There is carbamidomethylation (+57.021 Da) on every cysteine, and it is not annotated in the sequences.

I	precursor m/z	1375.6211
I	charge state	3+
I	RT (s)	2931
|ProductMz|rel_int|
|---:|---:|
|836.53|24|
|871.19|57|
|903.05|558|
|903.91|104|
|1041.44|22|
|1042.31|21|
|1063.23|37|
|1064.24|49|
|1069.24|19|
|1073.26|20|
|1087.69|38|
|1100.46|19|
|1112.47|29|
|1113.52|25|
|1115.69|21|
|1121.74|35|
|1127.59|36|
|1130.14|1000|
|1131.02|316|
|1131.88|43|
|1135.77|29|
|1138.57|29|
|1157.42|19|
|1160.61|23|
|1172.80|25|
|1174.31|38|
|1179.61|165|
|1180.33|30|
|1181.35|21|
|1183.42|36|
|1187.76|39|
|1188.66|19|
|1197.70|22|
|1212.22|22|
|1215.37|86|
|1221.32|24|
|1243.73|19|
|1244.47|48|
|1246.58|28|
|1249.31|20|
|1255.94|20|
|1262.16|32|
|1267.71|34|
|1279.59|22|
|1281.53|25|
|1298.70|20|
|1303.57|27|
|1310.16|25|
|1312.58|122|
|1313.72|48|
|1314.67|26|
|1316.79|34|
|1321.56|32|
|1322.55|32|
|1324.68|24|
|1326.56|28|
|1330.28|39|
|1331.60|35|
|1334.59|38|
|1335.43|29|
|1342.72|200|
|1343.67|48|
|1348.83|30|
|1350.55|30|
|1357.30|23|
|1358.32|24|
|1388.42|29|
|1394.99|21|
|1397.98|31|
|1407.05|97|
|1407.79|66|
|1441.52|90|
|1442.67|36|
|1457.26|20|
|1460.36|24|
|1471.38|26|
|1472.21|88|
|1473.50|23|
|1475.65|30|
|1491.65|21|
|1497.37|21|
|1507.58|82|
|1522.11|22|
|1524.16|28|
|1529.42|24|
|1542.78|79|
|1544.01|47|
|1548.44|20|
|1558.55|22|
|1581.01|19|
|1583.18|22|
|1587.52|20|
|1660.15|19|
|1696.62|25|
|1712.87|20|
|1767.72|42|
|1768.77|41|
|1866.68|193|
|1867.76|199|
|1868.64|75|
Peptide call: LGLGIDEDEVAAEEPSAAVPDEIPPLEGDEDASRM[Oxidation]EEVD
Chance of being right: 90%
Modifications: oxidation on M35; Molecular formula: C172H270N42O73S; Theoretical neutral mass: 4123.8427 Da; Share of listed intensity explained: 53%; Bond coverage: 10 of 38; Neutral mass: 4123.841 Da
Assignments: y20²⁺ (1130.14) | y16²⁺ (903.05) | y25²⁺ (1342.72) | b19 13C (1867.76) | b19 (1866.68) | y21²⁺ (1179.61) | b13 (1312.58) | y26²⁺ (1407.05) | b14 (1441.52) | y22²⁺ (1215.37) | y28²⁺ (1507.58) | b13 13C (1313.72) | b18 (1767.72) | b18 13C (1768.77) | b12 (1183.42) | b14 13C (1442.67) | b11 (1112.47) | b17 (1696.62) | b11 13C (1113.52) | b10 (1041.44) | y13 (1497.37)

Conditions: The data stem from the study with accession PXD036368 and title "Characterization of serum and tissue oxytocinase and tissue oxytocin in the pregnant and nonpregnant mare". Sampled organism(s): Equus caballus. Protein cleavage by trypsin. Run on Orbitrap Fusion. Low-resolution MS/MS; allow 0.5 m/z on fragment masses.